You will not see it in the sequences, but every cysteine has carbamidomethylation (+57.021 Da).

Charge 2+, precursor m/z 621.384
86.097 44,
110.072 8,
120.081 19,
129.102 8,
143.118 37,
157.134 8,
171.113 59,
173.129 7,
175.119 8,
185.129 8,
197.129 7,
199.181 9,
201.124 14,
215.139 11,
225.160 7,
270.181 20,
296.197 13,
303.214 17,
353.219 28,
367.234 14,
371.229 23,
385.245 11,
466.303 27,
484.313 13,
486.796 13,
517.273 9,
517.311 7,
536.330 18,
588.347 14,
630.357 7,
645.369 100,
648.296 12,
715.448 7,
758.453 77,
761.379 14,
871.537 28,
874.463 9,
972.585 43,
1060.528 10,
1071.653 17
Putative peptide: AVVTLIGAVDRK (prob. 99%)
Chemical formula: C55H100N16O16
Theoretical neutral mass: 1240.7503 Da
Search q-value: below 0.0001
Measured neutral mass: 1240.753 Da
Order not fixed by the main ion series: A1-V2, V9-D10, R11-K12
Annotation:
86.097 44 "Imm-L/I",
110.072 8 "?",
120.081 19 "?",
129.102 8 "y1-H2O",
143.118 37 "a2",
157.134 8 "?",
171.113 59 "b2",
173.129 7 "internal-VT-CO",
175.119 8 "?",
185.129 8 "?",
197.129 7 "internal-TL-H2O",
199.181 9 "?",
201.124 14 "internal-VT",
215.139 11 "internal-TL",
225.160 7 "?",
270.181 20 "b3",
296.197 13 "?",
303.214 17 "y2",
353.219 28 "b4-H2O",
367.234 14 "?",
371.229 23 "b4",
385.245 11 "internal-TLIG",
466.303 27 "b5-H2O",
484.313 13 "b5",
486.796 13 "y9 2+",
517.273 9 "?",
517.311 7 "y4",
536.330 18 "y10 2+",
588.347 14 "y5",
630.357 7 "?",
645.369 100 "y6",
648.296 12 "?",
715.448 7 "?",
758.453 77 "y7",
761.379 14 "?",
871.537 28 "y8",
874.463 9 "?",
972.585 43 "y9",
1060.528 10 "?",
1071.653 17 "y10"

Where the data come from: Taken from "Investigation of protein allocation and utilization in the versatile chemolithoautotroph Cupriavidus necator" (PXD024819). The sample was taken from Cupriavidus necator H16. Sample conditions: strain: H16 (DSM 428); genome: GCA_000009285.2; material: whole cells; setting: chemostat steady state; medium: minimal medium, ammonium limitation (fructose carbon source); dilution rate: 0.25 per hour. Proteolysis: trypsin. The peptide ions were fragmented by HCD; the mass spectrometer was Q Exactive HF.